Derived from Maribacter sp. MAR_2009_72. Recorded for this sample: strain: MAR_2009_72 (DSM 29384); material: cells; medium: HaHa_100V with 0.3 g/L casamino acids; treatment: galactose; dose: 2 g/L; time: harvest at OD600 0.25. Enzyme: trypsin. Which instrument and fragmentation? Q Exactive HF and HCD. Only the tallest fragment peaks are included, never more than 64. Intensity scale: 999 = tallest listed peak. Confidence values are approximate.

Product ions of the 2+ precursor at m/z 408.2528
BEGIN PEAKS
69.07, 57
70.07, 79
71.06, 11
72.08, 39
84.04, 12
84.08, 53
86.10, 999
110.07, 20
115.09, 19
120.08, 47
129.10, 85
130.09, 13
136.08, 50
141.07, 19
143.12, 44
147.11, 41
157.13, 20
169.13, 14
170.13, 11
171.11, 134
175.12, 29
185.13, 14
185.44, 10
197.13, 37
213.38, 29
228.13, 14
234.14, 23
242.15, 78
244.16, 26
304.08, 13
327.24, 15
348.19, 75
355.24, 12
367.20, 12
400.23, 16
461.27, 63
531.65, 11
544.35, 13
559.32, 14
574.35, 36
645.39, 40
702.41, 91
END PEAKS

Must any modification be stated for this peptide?
Modifications to report: none.

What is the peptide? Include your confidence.
IGALLNSK
P(correct): 99%
Competing matches: -

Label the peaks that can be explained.
84.08: immonium K-NH3 | 86.10: immonium L/I | 129.10: y1-H2O+ | 130.09: y1-NH3+ | 143.12: a2+ | 147.11: y1+ | 157.13: int AL-CO | 171.11: b2+ | 185.13: int AL | 228.13: int LN | 234.14: y2+ | 242.15: b3+ | 327.24: a4+ | 348.19: y3+ | 355.24: b4+ | 461.27: y4+ | 574.35: y5+ | 645.39: y6+ | 702.41: y7+